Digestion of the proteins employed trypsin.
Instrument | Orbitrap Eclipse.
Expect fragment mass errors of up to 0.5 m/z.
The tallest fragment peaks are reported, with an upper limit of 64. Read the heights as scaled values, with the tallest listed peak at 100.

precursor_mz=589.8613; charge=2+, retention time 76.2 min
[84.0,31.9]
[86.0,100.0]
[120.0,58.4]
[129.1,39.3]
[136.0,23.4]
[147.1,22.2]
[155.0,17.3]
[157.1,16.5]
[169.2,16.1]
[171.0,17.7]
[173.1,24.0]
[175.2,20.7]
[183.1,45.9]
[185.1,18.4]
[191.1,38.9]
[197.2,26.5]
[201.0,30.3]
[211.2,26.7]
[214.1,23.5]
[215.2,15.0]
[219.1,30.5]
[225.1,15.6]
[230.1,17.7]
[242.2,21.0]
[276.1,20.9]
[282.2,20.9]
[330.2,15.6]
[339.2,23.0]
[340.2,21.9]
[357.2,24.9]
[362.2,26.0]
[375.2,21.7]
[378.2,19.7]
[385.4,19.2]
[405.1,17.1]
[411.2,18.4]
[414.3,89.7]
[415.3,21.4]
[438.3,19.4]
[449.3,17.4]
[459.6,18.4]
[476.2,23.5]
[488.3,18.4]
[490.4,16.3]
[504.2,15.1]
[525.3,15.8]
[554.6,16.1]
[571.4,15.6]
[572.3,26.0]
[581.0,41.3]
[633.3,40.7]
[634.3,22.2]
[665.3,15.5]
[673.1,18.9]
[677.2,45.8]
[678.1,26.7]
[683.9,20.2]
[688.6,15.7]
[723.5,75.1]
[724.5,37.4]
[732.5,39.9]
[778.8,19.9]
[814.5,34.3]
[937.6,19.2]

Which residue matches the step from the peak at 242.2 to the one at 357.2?
The residue matching the gap of 115.0 is aspartate (D), residue mass 115.0.

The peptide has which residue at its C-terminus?
Lysine, symbol K.

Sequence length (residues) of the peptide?
Residue count: 11.

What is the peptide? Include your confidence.
#1 QLDVPLVPGLK: 0.95

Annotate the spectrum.
86.0 (imm. L/I), 129.1 (y1-H2O), 147.1 (y1), 214.1 (a2), 225.1 (b2-NH3), 242.2 (b2), 339.2 (b3-H2O), 357.2 (b3), 414.3 (y4), 415.3 (y4 isotope), 438.3 (b4-H2O), 581.0 (p-H2O++), 723.5 (y7), 724.5 (y7 isotope), 937.6 (y9)

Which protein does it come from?
RecQ-mediated genome instability protein 1 (TGME49_220260, S8F5M1), residues 150 to 160.

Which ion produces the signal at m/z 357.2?
For m/z 357.2, the assignment is b3: the first 3 residues (QLD), charge 1+.